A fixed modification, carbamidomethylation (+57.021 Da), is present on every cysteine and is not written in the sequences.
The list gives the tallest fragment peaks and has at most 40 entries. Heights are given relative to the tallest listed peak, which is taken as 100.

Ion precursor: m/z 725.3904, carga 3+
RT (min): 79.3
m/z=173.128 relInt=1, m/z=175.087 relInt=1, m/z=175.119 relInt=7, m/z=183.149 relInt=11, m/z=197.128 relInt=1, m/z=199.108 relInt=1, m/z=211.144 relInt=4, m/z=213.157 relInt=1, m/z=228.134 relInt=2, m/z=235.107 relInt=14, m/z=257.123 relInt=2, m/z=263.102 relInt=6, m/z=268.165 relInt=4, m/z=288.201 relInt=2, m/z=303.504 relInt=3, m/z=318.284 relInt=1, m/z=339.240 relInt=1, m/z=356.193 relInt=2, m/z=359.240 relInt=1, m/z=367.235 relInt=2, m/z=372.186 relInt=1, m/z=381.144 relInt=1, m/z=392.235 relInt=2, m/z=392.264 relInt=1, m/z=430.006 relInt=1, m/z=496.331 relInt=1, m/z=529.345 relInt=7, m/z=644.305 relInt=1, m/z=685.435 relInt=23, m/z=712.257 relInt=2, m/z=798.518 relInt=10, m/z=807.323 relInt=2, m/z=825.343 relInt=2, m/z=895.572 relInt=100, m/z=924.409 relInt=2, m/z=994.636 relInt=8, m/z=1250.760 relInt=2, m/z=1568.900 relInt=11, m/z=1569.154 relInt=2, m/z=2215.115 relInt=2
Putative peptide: DFYGGN[+0.9840]GIVGAQVPLGVGIALR
Confidence: 90%
Formula: C99H156N26O29
Error: -1.7 ppm
Share of listed intensity explained: 86%
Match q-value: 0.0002
Precursor neutral mass: 2173.149 Da
Residues the ladder does not order: D1-F2, Y3-G7, G10-Q12, G16-V17, G18-I19
Peak identities: 175.12 y1, 288.20 y2, 359.24 y3, 529.35 y5, 685.44 y7, 798.52 y8, 895.57 y9, 994.64 y10, 1250.76 y13, 263.10 b2, 712.26 b7, 825.34 b8, 924.41 b9, 807.32 b8-H2O, 235.11 a2, 183.15 int. PL-CO, 197.13 int. VP, 211.14 int. PL, 228.13 int. QV, 257.12 int. GAQ, 268.17 int. PLG, 356.19 int. VGAQ, 367.24 int. VPLG

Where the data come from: The sample derives from Schistosoma mansoni. Conditions of this sample: material: esophageal fragment; time: adult, 45 days after mouse infection. Peptides were produced with trypsin as the protease.